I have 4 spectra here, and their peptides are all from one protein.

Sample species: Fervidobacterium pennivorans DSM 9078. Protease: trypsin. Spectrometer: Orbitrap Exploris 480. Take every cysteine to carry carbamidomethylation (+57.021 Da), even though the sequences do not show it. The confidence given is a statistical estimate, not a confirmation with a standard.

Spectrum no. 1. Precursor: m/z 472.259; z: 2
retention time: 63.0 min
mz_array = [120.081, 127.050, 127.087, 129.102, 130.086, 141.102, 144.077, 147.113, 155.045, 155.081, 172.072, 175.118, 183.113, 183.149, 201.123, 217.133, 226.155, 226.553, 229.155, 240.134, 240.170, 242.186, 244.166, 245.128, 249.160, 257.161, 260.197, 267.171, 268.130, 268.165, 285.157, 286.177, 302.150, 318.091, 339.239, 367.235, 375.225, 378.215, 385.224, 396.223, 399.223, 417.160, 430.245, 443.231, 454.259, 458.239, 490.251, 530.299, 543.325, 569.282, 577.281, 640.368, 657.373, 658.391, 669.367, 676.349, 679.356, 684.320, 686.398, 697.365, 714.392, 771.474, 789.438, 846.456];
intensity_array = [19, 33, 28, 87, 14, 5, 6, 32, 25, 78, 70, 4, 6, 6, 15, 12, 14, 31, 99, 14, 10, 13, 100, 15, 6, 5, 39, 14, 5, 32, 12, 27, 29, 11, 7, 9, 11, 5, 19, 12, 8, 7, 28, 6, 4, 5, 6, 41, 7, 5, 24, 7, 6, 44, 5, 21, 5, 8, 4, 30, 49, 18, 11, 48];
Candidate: PGLVSDDLK
Confidence: 0.99
Fragment assignments: 127.087 (a2+), 129.102 (y1-H2O+), 130.086 (y1-NH3+), 147.113 (y1+), 155.081 (b2+), 240.170 (a3+), 242.186 (y2-H2O+), 260.197 (y2+), 268.165 (b3+), 318.091 (int SDD), 339.239 (a4+), 367.235 (b4+), 375.225 (y3+), 417.160 (int VSDD), 454.259 (b5+), 490.251 (y4+), 577.281 (y5+), 676.349 (y6+), 684.320 (b7+), 789.438 (y7+), 846.456 (y8+)

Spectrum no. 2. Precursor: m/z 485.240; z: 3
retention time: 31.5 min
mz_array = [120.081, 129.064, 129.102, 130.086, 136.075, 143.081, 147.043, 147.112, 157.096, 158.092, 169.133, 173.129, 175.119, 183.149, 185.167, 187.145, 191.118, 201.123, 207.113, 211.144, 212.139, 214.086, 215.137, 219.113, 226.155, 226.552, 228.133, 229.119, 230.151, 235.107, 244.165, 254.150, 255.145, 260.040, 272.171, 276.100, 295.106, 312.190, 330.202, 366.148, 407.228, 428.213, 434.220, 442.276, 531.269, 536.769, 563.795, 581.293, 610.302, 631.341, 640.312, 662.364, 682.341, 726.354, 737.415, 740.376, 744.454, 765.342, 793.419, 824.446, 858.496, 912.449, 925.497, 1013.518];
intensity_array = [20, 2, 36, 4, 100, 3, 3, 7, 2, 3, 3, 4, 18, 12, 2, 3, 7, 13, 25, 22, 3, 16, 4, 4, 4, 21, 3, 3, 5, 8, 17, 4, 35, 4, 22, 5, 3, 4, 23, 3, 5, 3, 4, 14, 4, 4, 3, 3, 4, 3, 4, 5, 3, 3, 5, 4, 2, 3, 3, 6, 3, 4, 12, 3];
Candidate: YAFM[Oxidation]TSTTKYPK
Confidence: 0.99
Fragment assignments: 120.081 (F immonium), 129.102 (y1-H2O+), 130.086 (y1-NH3+), 136.075 (Y immonium), 147.112 (y1+), 207.113 (a2+), 226.155 (y2-H2O+), 235.107 (b2+), 244.165 (y2+), 366.148 (int AFM[Oxidation]), 407.228 (y3+), 536.769 (y9++), 610.302 (y10++), 737.415 (y6+), 824.446 (y7+), 925.497 (y8+)

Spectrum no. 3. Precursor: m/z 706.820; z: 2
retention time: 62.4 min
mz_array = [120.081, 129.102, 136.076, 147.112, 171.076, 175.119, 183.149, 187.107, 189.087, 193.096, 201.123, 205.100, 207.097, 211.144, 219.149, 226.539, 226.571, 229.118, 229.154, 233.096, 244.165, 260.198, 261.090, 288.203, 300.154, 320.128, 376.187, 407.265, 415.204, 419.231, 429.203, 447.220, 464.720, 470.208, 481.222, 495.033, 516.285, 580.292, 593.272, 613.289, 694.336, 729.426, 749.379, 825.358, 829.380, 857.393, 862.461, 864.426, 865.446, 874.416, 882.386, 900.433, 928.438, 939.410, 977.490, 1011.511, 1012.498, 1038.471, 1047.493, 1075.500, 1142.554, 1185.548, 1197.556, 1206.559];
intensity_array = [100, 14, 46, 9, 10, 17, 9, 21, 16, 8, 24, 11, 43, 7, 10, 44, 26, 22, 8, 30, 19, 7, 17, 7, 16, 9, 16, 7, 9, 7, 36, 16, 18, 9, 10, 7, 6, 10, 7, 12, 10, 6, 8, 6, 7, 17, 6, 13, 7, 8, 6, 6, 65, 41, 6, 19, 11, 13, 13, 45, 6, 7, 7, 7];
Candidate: M[Oxidation]PVHVNYAFMTS
Confidence: 0.90
Could also be: MPVH[Oxidation]VNYAFMTS (confidence 0.05)
Fragment assignments (first sequence): 120.081 (F immonium), 136.076 (Y immonium), 189.087 (y2-H2O+), 205.100 (int MT-CO), 207.097 (y2+), 233.096 (int MT), 320.128 (y3-H2O+), 429.203 (b7++), 464.720 (b8++), 481.222 (b4+), 580.292 (b5+), 694.336 (b6+), 857.393 (b7+), 928.438 (b8+), 1011.511 (b9-CH4SO+), 1075.500 (b9+), 1206.559 (b10+)

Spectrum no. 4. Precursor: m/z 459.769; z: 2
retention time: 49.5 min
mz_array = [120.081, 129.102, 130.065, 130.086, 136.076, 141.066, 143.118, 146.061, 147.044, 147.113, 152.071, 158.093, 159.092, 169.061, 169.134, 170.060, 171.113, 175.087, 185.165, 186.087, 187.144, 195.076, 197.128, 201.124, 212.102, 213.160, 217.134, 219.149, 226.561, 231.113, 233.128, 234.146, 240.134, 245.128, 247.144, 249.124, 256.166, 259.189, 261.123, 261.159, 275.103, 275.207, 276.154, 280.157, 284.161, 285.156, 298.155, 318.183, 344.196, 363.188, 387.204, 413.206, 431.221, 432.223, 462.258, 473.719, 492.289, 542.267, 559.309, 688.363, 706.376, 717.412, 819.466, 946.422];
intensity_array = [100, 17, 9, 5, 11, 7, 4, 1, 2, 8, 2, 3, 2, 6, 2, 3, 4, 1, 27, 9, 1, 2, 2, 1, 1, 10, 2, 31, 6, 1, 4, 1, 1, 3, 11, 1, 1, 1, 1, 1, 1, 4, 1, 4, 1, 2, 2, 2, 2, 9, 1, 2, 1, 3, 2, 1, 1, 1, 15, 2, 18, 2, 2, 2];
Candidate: VIFPVSEK
Confidence: 0.99
Fragment assignments: 120.081 (F immonium), 129.102 (y1-H2O+), 130.086 (y1-NH3+), 147.113 (y1+), 169.134 (int PV-CO), 185.165 (a2+), 197.128 (int PV), 213.160 (b2+), 217.134 (int FP-CO), 245.128 (int FP), 261.159 (int IF), 276.154 (y2+), 280.157 (y5++), 284.161 (int PVS), 344.196 (int FPV), 363.188 (y3+), 413.206 (int PVSE), 462.258 (y4+), 559.309 (y5+), 688.363 (y6-H2O+), 706.376 (y6+), 819.466 (y7+)

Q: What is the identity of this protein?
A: ABC-type sugar transport system, periplasmic component (Ferpe_0452, H9UAP9).

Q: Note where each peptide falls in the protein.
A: PGLVSDDLK (227-235), MPVHVNYAFMTS (299-310), YAFMTSTTKYPK (305-316), VIFPVSEK (404-411).

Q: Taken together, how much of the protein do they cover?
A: Coverage: 35 of 462 residues, 8%.